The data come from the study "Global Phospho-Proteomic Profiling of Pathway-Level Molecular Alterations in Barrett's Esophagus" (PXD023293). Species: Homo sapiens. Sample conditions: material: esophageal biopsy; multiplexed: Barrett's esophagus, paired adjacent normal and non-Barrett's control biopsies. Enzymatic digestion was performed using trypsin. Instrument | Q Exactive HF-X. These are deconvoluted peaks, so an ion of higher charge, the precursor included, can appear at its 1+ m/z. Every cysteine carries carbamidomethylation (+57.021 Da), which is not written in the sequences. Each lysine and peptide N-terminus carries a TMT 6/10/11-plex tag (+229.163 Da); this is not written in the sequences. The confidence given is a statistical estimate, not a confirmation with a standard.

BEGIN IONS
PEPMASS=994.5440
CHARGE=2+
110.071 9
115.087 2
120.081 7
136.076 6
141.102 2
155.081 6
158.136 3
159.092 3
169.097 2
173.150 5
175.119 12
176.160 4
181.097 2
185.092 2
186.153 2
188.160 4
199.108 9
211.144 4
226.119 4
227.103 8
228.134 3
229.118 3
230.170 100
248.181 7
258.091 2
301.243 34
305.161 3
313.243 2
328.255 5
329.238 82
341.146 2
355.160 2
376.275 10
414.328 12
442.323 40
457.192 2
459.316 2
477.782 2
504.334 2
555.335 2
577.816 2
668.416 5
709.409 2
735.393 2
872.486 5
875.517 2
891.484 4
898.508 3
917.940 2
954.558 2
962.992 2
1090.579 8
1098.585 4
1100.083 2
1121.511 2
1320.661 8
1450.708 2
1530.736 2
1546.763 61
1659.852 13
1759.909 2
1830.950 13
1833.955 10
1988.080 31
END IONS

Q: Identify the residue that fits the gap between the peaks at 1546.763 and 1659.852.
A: With a residue mass of 113.084, leucine or isoleucine (L/I) matches the gap of 113.089.

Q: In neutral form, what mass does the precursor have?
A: From (m/z − 1.00728) × 2 we get 1987.073 Da.

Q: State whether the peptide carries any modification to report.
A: The answer is no.

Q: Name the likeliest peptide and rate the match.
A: VIPETEQAGVLNWFR
Probability correct: 99%

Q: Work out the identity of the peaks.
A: [(175.119, "y1 +R"), (735.393, "y5"), (891.484, "y7 +GV"), (1090.579, "y9 +QA"), (1320.661, "y11 +TE"), (1546.763, "y13 +PE"), (1659.852, "y14 +I"), (329.238, "b1 +V"), (442.323, "b2 +I"), (668.416, "b4 +PE"), (898.508, "b6 +TE"), (305.161, "y2-NH3"), (301.243, "a1"), (414.328, "a2"), (1988.080, "precursor"), (199.108, "int. PE-CO"), (211.144, "int. IP"), (227.103, "int. PE"), (228.134, "int. LN"), (457.192, "int. PETE"), (120.081, "Imm-F"), (159.092, "Imm-W"), (230.170, "cleaved tag")]

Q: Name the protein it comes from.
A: Molybdate-anion transporter (MFSD5, Q6N075), residues 368 to 382.